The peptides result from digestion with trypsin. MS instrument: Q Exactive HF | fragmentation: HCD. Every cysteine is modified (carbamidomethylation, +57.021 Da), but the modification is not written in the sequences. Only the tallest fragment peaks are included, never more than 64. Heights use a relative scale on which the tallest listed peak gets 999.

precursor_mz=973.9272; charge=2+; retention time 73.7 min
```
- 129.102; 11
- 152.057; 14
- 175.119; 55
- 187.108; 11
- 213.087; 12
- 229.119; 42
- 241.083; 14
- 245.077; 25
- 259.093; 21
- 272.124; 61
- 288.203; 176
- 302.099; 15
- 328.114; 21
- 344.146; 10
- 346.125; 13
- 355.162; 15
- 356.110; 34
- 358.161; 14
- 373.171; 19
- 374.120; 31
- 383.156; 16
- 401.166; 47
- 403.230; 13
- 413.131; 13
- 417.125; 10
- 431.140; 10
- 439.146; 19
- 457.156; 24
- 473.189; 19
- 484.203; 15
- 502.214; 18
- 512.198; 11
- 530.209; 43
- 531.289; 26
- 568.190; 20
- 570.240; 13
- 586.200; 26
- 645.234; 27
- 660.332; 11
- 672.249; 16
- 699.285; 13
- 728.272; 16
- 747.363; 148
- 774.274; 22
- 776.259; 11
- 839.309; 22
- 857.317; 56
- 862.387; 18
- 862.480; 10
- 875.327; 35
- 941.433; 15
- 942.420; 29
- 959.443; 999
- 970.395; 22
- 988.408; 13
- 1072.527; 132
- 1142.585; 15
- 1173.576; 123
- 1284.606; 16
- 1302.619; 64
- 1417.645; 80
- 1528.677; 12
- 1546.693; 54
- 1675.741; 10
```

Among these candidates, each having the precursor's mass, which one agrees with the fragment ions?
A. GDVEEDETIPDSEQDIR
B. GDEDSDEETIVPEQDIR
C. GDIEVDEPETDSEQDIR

Answer: A
Matched b and y ions by option: 21 for A, 7 for B and 7 for C.

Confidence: 99%
Interpreted peaks:
175.119 y1
213.087 int(PD)
229.119 int(VE)
241.083 int(EE-H2O)
245.077 int(ED)
259.093 int(EE)
272.124 b3
288.203 y2
328.114 int(DET-H2O)
344.146 int(DVE)
346.125 int(DET)
356.110 int(EED-H2O)
358.161 int(VEE)
373.171 a4
374.120 int(EED)
383.156 b4-H2O
401.166 b4
403.230 y3
473.189 int(DVEE)
502.214 a5
512.198 b5-H2O
530.209 b5
531.289 y4
645.234 b6
660.332 y5
672.249 int(PDSEQD)
747.363 y6
774.274 b7
857.317 b8-H2O
862.387 y7
875.327 b8
941.433 y8-H2O
942.420 y8-NH3
959.443 y8
970.395 b9-H2O
988.408 b9
1072.527 y9
1173.576 y10
1284.606 y11-H2O
1302.619 y11
1417.645 y12
1528.677 y13-H2O
1546.693 y13
1675.741 y14